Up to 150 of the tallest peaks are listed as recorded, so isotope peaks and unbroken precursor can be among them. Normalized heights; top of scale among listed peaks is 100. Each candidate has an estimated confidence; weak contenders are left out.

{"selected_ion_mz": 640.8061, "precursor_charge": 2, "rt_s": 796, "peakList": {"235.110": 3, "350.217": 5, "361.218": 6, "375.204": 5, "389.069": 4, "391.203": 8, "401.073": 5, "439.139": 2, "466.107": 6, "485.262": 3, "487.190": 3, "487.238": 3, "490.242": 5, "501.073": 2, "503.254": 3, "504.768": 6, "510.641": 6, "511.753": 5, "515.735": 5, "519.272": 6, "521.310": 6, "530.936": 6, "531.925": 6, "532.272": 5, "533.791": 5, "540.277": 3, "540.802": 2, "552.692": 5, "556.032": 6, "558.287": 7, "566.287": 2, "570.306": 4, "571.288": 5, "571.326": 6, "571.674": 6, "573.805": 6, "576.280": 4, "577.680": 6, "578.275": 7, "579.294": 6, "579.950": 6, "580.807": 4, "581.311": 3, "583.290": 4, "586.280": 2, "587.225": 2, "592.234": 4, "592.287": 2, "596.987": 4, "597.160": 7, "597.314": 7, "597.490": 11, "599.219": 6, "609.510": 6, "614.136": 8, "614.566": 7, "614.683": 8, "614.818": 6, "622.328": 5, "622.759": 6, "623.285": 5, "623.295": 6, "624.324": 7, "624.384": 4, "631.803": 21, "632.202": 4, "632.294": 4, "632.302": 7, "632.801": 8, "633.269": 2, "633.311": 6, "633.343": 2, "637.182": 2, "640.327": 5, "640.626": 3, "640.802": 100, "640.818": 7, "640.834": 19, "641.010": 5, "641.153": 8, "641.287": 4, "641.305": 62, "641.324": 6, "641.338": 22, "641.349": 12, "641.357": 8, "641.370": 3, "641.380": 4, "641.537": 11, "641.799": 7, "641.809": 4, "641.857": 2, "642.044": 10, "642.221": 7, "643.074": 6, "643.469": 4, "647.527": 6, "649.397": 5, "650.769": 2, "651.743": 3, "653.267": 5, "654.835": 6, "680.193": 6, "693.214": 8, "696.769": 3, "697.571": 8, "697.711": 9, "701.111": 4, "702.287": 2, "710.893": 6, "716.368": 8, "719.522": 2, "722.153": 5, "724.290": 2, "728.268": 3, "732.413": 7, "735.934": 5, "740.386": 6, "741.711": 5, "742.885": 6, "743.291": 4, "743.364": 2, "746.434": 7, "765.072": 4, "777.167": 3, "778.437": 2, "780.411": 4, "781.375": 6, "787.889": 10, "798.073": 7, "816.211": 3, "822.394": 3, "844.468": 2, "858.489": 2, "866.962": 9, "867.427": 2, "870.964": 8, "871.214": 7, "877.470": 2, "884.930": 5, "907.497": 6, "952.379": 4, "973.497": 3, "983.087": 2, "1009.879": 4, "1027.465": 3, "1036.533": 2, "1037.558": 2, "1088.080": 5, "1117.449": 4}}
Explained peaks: 521.310 [y4]; 576.280 [y9(2+)]; 631.803 [precursor-H2O(2+)]; 632.202 [b5]; 632.294 [precursor-NH3(2+)]; 632.302 [precursor-H2O(2+) iso1]; 632.801 [precursor-H2O(2+) iso2]; 640.802 [precursor(2+)]; 649.397 [y5]; 778.437 [y6]; 907.497 [y7]; 1036.533 [y8]; 1117.449 [b9-NH3]
Assignment: EDEEEKNLFK (prob. 85%); alternatively none of these (prob. 15%)
Formula: C55H85N13O22
Monoisotopic mass: 1279.5932 Da
Precursor mass error: +3.5 ppm
Backbone bonds with an ion: 6 of 9
Protein match: Translational activator of cytochrome c oxidase 1 (Taco1, Q8K0Z7)
Order taken from the database: N7-K10

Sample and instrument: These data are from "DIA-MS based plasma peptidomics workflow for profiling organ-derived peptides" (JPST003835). The sample is from Mus musculus. Experimental condition: material: liver; extract: endogenous peptide extract. The samples were not digested with a protease. MS used: timsTOF HT.